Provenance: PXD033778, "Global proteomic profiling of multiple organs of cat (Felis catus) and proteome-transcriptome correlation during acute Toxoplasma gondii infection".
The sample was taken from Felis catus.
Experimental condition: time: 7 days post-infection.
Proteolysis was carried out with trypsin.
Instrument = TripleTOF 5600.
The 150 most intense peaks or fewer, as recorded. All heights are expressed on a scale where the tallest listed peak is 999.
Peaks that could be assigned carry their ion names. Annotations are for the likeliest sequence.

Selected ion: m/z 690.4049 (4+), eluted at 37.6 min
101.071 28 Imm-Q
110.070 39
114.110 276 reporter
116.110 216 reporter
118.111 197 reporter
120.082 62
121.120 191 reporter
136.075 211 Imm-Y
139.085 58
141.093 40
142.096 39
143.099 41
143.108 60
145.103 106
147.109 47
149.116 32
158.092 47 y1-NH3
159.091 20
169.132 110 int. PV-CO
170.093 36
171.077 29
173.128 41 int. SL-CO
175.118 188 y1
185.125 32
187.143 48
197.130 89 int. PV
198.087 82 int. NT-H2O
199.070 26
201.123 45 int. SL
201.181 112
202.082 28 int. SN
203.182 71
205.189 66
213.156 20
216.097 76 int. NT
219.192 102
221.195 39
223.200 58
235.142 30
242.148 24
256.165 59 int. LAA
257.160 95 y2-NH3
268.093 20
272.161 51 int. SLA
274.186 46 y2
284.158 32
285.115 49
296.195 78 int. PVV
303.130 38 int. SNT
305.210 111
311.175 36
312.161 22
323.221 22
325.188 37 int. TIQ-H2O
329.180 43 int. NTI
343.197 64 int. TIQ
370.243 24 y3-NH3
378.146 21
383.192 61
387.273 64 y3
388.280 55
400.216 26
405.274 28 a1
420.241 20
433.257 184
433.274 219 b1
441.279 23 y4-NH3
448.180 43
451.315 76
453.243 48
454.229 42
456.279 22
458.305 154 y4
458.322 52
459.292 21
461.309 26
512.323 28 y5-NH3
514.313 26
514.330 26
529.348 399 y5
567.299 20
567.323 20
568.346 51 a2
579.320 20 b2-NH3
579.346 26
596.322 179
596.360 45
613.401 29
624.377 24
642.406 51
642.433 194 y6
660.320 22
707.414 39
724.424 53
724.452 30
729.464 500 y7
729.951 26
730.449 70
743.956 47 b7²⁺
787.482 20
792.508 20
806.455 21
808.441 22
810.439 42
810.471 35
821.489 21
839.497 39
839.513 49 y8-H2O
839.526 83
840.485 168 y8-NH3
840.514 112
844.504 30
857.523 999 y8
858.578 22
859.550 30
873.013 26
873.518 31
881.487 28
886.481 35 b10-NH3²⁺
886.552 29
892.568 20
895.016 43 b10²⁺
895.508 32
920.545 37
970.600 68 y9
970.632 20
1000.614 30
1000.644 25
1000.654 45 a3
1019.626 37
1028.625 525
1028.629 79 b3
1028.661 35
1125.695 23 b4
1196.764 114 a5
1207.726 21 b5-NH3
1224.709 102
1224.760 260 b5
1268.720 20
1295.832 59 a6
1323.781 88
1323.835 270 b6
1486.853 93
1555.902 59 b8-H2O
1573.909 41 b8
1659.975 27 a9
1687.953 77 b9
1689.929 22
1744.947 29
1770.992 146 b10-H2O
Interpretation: [iTRAQ8plex]-QYK[iTRAQ8plex]PVVYSNTIQSLAAIVR (99%)
PTMs: an iTRAQ 8-plex tag on the N-terminus and an iTRAQ 8-plex tag on K3
Formula: C112[13C]14H208N32[15N]2O34
Precursor mass error: -3.5 ppm
Bond coverage: 17 of 18
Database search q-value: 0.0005
Protein match: Guanine nucleotide-binding protein G(o) subunit alpha (GNAO1, A0ABI7W0X8)
Taxon: Felis catus
Neutral mass: 2757.590 Da
Stretches of unproven order: Y2-K3